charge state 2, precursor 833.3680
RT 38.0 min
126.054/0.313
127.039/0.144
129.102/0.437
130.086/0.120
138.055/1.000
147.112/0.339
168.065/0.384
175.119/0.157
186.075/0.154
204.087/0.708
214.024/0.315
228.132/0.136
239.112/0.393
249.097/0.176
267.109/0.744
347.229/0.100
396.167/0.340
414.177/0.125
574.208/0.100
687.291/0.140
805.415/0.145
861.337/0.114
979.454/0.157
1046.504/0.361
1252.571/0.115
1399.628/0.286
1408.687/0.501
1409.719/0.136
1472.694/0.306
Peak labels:
* 147.112 = y1 +K
* 347.229 = y3 +TV
* 979.454 = y9
* 1252.571 = y11 +C[Carbamidomethyl]L
* 1399.628 = y12 +F
* 267.109 = b2 +HE
* 414.177 = b3 +F
* 574.208 = b4 +C[Carbamidomethyl]
* 687.291 = b5 +L
* 861.337 = b6 +C[Propionamide]
* 129.102 = y1-H2O
* 130.086 = y1-NH3
* 249.097 = b2-H2O
* 396.167 = b3-H2O
* 239.112 = a2
Call: HEFC[Carbamidomethyl]LC[Propionamide]GGQSETVK
Posterior probability: 90%
PTMs: carbamidomethylation on C4 and propionamide on C6
Chemical formula: C69H108N20O24S2
Precursor mass error: -4.3 ppm
Explained intensity: 44%
Backbone bonds with an ion: 7 of 13
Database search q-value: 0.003
Measured neutral mass: 1664.721 Da
Stretches of unproven order: H1-E2, G7-E11, T12-V13

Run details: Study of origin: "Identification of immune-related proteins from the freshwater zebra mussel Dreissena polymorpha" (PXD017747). The sample comes from Dreissena polymorpha. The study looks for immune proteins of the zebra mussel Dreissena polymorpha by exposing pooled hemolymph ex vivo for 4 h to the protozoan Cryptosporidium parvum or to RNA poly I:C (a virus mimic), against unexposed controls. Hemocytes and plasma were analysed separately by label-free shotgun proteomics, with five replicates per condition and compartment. Hemolymph centrifuged into hemocytes (Tri-reagent extraction) and plasma (acetone precipitation); short SDS-PAGE migration, single band, trypsin digestion; nanoLC C18 90 min gradient, Q Exactive HF data-dependent Top20, spectral counting. Proteolysis: trypsin. The spectra were recorded on Q Exactive HF.